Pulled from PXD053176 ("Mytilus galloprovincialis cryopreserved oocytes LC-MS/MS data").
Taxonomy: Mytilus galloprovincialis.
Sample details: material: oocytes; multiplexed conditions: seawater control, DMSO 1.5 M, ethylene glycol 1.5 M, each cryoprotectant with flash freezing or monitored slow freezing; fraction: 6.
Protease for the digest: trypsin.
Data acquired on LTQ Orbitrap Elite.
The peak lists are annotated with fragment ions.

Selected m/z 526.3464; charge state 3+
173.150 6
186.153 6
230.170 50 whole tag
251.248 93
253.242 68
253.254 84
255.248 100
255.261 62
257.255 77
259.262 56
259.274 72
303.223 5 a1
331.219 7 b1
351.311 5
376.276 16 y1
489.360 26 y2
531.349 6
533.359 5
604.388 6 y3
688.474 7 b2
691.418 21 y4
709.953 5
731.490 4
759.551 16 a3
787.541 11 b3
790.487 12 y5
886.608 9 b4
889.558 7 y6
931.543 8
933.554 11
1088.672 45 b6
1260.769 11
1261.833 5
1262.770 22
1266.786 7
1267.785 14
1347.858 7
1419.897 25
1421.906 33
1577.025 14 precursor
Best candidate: [TMT6plex]-TK[TMT6plex]VVSDLK[TMT6plex] (near certain, 99%)
Formula: C63[13C]12H132N13[15N]3O19
Monoisotopic mass: 1576.0168 Da
Error: +0.3 ppm
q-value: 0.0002
Precursor neutral mass: 1576.017 Da